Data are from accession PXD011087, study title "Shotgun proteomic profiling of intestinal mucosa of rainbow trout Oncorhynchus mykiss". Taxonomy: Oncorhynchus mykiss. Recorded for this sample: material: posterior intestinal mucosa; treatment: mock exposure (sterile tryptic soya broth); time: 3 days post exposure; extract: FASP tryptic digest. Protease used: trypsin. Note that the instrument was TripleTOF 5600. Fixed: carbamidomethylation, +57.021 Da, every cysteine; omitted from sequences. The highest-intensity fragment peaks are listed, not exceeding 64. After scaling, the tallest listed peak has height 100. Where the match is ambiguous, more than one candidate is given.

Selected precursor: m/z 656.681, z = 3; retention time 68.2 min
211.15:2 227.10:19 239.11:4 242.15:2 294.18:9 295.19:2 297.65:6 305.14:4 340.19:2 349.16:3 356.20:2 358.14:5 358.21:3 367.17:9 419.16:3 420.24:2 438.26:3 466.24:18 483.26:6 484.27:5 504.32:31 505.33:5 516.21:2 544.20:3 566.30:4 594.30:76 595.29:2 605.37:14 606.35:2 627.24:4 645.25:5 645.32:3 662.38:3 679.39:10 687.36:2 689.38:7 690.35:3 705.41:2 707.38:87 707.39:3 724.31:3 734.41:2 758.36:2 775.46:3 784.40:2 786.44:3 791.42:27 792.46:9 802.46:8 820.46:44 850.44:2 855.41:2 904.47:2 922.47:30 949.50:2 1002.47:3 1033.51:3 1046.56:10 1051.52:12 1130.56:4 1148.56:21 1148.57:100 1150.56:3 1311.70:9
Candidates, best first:
1. HTQVQILPEMGETPLFK (prob. 0.99)
Modified residues: none
Formula: C89H142N22O26S
Monoisotopic mass: 1967.0186 Da
Share of listed intensity explained: 82%
Cleavages seen: 13 of 16
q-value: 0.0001
Neutral mass: 1967.021 Da
Identified fragments: 294.18 y2 | 504.32 y4 | 605.37 y5 | 734.41 y6 | 791.42 y7 | 922.47 y8 | 1051.52 y9 | 1148.57 y10 | 239.11 b2 | 367.17 b3 | 466.24 b4 | 594.30 b5 | 297.65 b5^2 | 707.38 b6 | 820.46 b7 | 1046.56 b9 | 904.47 y8-H2O | 1033.51 y9-H2O | 1130.56 y10-H2O | 349.16 b3-H2O | 689.38 b6-H2O | 690.35 b6-NH3 | 802.46 b7-H2O | 679.39 a6 | 227.10 internal-PE | 242.15 internal-QI | 356.20 internal-QVQ | 358.14 internal-PEM | 358.21 internal-PLF | 419.16 internal-MGET | 544.20 internal-PEMGE | 645.25 internal-PEMGET